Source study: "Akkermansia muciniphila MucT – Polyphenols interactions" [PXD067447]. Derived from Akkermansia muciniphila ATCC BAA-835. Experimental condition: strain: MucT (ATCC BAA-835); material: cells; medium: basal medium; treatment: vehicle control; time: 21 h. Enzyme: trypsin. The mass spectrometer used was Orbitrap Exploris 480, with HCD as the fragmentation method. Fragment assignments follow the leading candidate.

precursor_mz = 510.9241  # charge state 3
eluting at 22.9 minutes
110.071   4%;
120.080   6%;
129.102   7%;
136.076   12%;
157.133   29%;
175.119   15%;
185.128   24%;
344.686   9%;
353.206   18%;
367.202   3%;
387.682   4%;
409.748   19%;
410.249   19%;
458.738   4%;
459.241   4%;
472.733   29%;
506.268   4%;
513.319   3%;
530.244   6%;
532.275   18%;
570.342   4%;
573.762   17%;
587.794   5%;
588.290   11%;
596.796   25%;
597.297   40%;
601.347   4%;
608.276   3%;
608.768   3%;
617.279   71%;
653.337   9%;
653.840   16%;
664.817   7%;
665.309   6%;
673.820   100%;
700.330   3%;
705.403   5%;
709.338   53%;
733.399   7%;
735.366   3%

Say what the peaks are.
673.820 is y11²⁺ | 617.279 is y10²⁺ | 709.338 is y12²⁺ | 472.733 is y7²⁺ | 157.133 is a2 | 185.128 is b2 | 573.762 is y9²⁺ | 175.119 is y1 | 136.076 is imm(Y) | 664.817 is y11-H2O²⁺ | 120.080 is imm(F) | 665.309 is y11-NH3²⁺ | 530.244 is y8²⁺ | 700.330 is y12-H2O²⁺ | 608.768 is y10-NH3²⁺ | 608.276 is y10-H2O²⁺

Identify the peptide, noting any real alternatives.
LALSSDSSYRFER
Confidence: secure